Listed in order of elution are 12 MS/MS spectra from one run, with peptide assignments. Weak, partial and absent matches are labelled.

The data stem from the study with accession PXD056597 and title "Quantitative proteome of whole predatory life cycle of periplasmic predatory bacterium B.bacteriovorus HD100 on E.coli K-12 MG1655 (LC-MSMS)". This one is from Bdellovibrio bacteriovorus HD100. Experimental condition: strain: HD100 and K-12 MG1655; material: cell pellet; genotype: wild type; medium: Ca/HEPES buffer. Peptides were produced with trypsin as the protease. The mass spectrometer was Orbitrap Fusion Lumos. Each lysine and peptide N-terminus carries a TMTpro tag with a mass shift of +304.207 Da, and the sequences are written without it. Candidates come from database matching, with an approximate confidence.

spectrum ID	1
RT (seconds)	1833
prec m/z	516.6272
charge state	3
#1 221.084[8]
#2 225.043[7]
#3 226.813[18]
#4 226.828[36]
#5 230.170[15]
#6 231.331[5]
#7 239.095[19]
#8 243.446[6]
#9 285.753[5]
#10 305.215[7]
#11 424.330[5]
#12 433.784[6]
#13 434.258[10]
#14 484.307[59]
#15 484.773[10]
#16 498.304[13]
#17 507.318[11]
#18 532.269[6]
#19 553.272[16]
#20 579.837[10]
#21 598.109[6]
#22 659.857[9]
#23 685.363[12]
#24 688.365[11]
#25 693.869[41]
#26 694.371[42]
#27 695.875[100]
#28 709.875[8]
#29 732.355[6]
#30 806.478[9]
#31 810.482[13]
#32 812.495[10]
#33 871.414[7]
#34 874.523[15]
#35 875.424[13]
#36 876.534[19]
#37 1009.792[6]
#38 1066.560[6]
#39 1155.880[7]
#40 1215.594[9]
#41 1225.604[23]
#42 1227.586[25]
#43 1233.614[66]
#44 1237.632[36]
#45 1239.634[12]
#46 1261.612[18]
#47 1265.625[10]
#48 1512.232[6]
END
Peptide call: EKEYQSR 45%
Measured neutral mass: 1546.860 Da
Ion assignments:
- y4, 553.272
- b1, 434.258
- b2^2+, 433.784
- b3^2+, 498.304
- b4^2+, 579.837
- intact tag, 305.215

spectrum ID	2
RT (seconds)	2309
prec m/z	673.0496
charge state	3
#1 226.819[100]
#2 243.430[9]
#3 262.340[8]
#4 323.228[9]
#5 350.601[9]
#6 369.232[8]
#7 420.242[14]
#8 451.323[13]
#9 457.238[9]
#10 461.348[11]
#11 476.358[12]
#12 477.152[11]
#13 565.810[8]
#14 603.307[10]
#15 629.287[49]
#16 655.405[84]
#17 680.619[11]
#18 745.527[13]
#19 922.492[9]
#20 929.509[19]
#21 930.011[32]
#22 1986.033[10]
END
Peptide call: not identified
Measured neutral mass: 2016.127 Da

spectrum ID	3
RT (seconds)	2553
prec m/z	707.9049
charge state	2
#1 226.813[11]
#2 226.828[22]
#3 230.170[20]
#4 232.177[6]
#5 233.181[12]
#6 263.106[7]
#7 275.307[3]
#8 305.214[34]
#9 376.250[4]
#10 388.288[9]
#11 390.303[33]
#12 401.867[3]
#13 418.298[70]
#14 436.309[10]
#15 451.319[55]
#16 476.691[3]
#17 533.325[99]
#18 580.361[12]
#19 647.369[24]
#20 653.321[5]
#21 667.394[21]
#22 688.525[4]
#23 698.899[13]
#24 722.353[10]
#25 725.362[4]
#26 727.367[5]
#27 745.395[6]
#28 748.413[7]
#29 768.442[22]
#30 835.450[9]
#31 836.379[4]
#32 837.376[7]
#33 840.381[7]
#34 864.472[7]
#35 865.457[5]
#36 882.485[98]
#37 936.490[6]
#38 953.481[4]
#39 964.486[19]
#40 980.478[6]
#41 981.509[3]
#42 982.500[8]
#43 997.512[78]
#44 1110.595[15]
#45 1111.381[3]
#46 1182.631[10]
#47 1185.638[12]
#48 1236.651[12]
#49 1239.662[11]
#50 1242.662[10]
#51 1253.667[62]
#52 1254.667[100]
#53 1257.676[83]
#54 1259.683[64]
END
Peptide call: not identified
Measured neutral mass: 1413.795 Da

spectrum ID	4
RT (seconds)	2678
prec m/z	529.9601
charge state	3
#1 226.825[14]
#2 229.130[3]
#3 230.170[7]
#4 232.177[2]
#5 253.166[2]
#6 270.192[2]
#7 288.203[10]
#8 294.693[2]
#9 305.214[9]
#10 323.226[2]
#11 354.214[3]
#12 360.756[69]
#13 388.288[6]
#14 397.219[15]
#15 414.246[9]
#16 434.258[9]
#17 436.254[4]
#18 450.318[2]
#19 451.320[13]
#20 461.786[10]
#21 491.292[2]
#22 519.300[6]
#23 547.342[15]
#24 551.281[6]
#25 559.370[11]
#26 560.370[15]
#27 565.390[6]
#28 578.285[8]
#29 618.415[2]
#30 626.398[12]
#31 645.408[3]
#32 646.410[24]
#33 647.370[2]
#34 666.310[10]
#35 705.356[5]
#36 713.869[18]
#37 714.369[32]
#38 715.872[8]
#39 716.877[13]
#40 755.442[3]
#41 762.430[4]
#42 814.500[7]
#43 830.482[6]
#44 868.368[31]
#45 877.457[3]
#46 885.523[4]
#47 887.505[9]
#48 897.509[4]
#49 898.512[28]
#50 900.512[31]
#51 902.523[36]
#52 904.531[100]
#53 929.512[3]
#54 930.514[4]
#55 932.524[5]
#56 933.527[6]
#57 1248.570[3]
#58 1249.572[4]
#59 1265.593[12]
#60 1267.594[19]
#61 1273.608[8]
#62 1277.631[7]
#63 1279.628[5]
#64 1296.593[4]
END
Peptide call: MDDSDIRK 70%
Measured neutral mass: 1586.858 Da
Ion assignments:
- y1, 451.320
- y3^2+, 360.756
- y5^2+, 461.786
- y6^2+, 519.300
- b1, 436.254
- b2, 551.281
- b3, 666.310
- b5, 868.368
- intact tag, 305.214

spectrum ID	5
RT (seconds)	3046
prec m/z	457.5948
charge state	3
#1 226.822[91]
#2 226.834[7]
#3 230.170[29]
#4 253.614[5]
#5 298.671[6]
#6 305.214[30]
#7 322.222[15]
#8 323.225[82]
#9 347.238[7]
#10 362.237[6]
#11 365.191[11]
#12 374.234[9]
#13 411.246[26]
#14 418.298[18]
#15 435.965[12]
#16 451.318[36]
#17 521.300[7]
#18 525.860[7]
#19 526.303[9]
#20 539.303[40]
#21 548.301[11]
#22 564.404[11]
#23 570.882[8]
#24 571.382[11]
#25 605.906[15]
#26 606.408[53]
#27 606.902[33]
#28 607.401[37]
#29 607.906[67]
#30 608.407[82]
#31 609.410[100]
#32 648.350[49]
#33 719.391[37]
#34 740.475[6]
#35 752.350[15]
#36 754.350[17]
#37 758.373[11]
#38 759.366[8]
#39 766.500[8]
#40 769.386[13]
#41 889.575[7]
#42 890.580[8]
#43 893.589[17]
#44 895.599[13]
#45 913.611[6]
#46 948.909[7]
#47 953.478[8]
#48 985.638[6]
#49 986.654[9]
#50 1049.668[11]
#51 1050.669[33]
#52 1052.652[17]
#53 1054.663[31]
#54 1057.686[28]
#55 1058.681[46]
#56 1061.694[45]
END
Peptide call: unassigned
Measured neutral mass: 1369.763 Da

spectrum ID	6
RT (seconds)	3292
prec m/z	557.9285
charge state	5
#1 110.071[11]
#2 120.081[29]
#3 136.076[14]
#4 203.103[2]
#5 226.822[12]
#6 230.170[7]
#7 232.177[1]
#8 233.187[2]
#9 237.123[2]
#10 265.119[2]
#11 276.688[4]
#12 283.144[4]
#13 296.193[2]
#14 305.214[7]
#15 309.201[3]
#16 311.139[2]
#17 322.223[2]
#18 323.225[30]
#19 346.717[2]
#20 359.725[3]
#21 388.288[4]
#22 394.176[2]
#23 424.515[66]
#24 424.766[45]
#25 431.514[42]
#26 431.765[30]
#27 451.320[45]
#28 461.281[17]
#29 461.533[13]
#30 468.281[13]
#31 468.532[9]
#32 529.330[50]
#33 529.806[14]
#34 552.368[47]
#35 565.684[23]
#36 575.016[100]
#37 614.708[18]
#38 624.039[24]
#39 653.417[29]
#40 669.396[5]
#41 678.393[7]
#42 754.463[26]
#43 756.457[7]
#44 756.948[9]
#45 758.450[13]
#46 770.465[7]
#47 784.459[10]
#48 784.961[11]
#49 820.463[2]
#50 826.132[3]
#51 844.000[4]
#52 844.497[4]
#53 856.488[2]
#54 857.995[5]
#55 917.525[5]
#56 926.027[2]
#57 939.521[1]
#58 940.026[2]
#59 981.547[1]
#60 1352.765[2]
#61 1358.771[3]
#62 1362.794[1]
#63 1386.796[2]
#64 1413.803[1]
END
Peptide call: none found
Measured neutral mass: 2784.606 Da

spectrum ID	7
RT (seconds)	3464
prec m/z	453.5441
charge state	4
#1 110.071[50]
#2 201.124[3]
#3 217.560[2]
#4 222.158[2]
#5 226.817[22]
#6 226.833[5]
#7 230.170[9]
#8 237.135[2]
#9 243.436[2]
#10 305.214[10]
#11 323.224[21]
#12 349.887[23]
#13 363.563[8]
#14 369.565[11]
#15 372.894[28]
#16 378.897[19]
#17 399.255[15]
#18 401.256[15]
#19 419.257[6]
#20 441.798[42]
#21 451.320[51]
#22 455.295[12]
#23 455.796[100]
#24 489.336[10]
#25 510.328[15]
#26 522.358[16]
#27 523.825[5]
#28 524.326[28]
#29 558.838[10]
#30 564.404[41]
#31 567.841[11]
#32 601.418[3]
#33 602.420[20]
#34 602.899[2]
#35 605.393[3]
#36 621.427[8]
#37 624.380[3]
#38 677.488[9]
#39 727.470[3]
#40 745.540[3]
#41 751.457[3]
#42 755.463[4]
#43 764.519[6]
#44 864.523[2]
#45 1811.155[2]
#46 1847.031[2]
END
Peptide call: KFYSLLK 70%
Measured neutral mass: 1810.147 Da
Ion assignments:
- y1, 451.320
- y2, 564.404
- y3, 677.488
- y4, 764.519
- b3^2+, 524.326
- b4^2+, 567.841
- b5^2+, 624.380
- y5-H2O^2+, 455.295
- b4-H2O^2+, 558.838
- precursor, 1811.155
- intact tag, 305.214

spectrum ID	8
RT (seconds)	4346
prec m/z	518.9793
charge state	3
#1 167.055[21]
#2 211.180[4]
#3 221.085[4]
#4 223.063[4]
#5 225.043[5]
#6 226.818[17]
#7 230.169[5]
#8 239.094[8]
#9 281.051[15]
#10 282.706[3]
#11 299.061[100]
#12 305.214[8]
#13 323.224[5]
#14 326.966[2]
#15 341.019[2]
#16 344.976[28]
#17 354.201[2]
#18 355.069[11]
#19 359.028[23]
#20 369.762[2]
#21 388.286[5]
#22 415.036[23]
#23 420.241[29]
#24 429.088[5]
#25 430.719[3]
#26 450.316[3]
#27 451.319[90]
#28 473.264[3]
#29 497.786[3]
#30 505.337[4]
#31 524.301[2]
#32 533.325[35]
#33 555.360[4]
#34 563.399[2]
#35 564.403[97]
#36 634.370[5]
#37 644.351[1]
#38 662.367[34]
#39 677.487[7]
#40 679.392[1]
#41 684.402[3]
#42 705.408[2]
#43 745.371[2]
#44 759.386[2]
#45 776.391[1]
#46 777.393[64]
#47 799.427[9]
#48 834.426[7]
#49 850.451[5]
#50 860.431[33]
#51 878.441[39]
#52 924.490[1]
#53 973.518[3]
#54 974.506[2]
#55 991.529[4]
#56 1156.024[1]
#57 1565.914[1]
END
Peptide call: DLEDTILK 95%
Formula: C57[13C]14H121N11[15N]4O22
Error: -0.1 ppm
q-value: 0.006
Organism: Bdellovibrio bacteriovorus
Measured neutral mass: 1553.916 Da
Ion assignments:
- y1, 451.319
- y2, 564.403
- y2^2+, 282.706
- y3, 677.487
- b1, 420.241
- b2, 533.325
- b3, 662.367
- b4, 777.393
- b5, 878.441
- b6, 991.529
- b3-H2O, 644.351
- b4-H2O, 759.386
- b5-H2O, 860.431
- b6-H2O, 973.518
- a3, 634.370
- a5, 850.451
- intact tag, 305.214

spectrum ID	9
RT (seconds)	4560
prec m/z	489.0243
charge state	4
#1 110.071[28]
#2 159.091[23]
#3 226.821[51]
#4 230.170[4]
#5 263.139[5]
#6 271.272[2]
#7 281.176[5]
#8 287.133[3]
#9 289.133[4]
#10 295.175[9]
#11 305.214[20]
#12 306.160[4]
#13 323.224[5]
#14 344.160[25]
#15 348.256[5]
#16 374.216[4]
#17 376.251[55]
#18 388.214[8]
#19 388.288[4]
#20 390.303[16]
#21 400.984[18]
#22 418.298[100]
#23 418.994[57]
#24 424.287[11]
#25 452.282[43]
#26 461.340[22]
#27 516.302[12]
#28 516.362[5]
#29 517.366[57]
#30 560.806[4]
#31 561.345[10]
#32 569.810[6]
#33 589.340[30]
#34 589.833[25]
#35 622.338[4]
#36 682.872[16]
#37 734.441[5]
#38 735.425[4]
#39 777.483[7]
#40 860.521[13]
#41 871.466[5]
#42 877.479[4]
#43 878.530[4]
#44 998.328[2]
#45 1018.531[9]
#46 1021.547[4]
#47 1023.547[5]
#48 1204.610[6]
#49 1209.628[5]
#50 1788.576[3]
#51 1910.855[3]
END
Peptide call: FHWFFYNKR 50%
Measured neutral mass: 1952.068 Da
Ion assignments:
- y5^2+, 516.302
- y6^2+, 589.833
- y7^2+, 682.872
- b1, 452.282
- b2, 589.340
- b2^2+, 295.175
- b3^2+, 388.214
- a1, 424.287
- a2, 561.345
- Imm-H, 110.071
- Imm-W, 159.091
- intact tag, 305.214

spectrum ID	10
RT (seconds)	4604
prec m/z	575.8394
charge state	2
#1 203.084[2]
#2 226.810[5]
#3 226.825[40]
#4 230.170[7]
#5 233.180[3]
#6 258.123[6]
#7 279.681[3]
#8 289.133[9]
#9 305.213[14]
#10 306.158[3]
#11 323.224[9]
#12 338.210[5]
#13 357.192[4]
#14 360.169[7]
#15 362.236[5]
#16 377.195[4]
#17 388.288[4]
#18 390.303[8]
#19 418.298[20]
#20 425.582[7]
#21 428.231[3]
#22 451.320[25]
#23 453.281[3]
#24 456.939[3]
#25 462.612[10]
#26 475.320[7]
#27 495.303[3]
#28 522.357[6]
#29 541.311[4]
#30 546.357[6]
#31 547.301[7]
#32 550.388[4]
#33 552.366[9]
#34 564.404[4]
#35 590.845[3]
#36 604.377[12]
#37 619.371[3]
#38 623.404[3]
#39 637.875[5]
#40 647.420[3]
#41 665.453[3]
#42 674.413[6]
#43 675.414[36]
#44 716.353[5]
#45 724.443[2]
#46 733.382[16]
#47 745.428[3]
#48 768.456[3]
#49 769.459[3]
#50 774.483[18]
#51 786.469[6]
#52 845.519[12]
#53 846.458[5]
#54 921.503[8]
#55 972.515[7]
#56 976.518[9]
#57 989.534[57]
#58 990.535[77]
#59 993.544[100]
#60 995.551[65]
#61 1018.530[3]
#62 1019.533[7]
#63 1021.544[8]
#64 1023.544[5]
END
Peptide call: IWAVAMR 55%
Measured neutral mass: 1149.664 Da
Ion assignments:
- y2, 306.158
- y3, 377.195
- y5, 547.301
- y6, 733.382
- b1, 418.298
- b2, 604.377
- b3, 675.414
- b4, 774.483
- b5, 845.519
- y2-NH3, 289.133
- y3-NH3, 360.169
- y6-NH3, 716.353
- a1, 390.303
- a3, 647.420
- int WAV, 357.192
- int WAVA, 428.231
- intact tag, 305.213

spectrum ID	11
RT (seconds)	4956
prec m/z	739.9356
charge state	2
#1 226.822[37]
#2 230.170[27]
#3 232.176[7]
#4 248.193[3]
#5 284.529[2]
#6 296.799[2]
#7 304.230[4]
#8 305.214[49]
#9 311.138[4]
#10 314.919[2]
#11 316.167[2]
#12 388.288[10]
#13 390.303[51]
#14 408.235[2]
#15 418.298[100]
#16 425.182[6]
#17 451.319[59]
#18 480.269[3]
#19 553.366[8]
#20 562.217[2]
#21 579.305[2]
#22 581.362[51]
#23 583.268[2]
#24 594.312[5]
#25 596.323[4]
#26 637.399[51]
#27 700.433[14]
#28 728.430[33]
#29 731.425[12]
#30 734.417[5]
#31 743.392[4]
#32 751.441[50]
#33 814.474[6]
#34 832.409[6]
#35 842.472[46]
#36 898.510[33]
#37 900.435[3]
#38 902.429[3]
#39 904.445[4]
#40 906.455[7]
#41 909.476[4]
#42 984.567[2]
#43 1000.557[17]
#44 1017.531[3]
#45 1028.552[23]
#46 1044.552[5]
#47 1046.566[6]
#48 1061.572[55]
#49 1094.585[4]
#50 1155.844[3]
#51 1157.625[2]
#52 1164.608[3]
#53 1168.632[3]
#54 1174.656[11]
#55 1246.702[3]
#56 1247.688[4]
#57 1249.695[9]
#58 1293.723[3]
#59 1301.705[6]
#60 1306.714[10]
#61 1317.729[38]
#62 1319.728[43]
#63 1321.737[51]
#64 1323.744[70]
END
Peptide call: unidentified
Measured neutral mass: 1477.857 Da

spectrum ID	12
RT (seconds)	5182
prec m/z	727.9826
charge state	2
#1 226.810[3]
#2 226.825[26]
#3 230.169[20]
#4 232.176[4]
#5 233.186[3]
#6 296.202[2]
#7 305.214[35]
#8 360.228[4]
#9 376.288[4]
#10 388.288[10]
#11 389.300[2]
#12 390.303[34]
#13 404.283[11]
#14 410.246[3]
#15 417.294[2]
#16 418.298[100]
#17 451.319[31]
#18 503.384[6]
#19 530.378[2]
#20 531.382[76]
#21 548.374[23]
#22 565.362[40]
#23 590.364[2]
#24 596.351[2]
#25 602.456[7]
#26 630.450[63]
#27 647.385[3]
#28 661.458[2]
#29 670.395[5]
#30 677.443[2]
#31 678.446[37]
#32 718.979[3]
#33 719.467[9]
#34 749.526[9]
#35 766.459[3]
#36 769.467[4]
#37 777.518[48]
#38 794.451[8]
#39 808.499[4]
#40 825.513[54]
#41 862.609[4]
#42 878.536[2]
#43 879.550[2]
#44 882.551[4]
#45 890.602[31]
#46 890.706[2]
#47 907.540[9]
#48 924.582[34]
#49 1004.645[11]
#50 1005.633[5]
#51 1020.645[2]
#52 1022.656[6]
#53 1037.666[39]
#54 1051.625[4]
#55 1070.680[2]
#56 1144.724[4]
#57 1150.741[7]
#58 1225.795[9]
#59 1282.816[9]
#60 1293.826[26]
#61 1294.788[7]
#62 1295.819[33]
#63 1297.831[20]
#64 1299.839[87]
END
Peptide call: LFLVNIK 25%
Measured neutral mass: 1453.951 Da
Ion assignments:
- y1, 451.319
- y5, 890.602
- y6, 1037.666
- b1, 418.298
- b2, 565.362
- b3, 678.446
- b4, 777.518
- b6, 1004.645
- y6-NH3, 1020.645
- a1, 390.303
- a4, 749.526
- precursor-H2O^2+, 718.979
- precursor-NH3^2+, 719.467
- int FLV, 360.228
- intact tag, 305.214
Probable co-eluting peptide: VWGFLPK (2+, m/z 727.95): y2 548.374, b2 590.364, b3 647.385, y3 661.458, b4 794.451, b5 907.540, y6 1051.625